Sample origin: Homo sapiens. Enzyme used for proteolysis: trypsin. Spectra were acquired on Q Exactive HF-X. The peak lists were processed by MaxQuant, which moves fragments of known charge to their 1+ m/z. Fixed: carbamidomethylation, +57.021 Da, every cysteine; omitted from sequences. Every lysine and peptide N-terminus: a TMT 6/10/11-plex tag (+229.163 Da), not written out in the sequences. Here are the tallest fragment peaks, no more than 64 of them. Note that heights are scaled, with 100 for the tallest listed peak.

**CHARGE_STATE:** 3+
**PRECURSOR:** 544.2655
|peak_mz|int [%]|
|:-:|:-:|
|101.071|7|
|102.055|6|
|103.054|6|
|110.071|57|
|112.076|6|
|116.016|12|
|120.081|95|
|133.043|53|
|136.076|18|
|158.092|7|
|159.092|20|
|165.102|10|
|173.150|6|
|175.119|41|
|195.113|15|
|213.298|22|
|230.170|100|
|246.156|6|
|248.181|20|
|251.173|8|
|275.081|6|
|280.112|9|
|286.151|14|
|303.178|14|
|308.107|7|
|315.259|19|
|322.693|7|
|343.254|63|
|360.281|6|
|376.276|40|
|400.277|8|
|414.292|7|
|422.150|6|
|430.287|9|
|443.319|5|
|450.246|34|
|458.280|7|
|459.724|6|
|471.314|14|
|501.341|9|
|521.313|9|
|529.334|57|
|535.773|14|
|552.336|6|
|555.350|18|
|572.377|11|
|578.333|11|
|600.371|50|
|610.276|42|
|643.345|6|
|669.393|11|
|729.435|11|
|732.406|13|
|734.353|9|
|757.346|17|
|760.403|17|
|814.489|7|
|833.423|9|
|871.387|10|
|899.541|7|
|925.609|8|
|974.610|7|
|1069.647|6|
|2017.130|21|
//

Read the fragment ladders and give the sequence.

The precursor, m/z 544.2655 with charge state 3+, has neutral mass 1629.775 Da.

y series, read from the C-terminus, starting from water plus a proton (19.018):
y1 175.119: +156.101 = R
y2 303.178: +128.059 = Q
y3 450.246: +147.068 = F
y4 610.276: +160.030 = C(+57.02)
y5 757.346: +147.070 = F
y6 871.387: +114.041 = N
From: last y ion; to: whole peptide (MH+); difference: 759.39 = a gap that this step does not resolve

The b ions, taken from the N-terminus, build up from a proton (1.007):
b1 343.254: +342.247 = L/I with the terminal +229.16
b2 529.334: +186.080 = W
b3 600.371: +71.037 = A
b4 760.403: +160.032 = C(+57.02)

Match: LWACNFCFQR, calculated mass 1629.775 Da. The mass differences alone cannot distinguish L from I.

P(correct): 99%
Explained peaks:
imm(Q): 101.071
imm(F): 120.081
imm(C(cam)): 133.043
y1-NH3: 158.092
imm(W): 159.092
y1: 175.119
intact tag: 230.170
CN internal: 275.081
FC-CO internal: 280.112
y2-NH3: 286.151
y2: 303.178
FC internal: 308.107
a1: 315.259
b1: 343.254
CNF internal: 422.150
y3: 450.246
a2: 501.341
b2: 529.334
a3: 572.377
b3: 600.371
y4: 610.276
a4: 732.406
y5: 757.346
b4: 760.403
y6: 871.387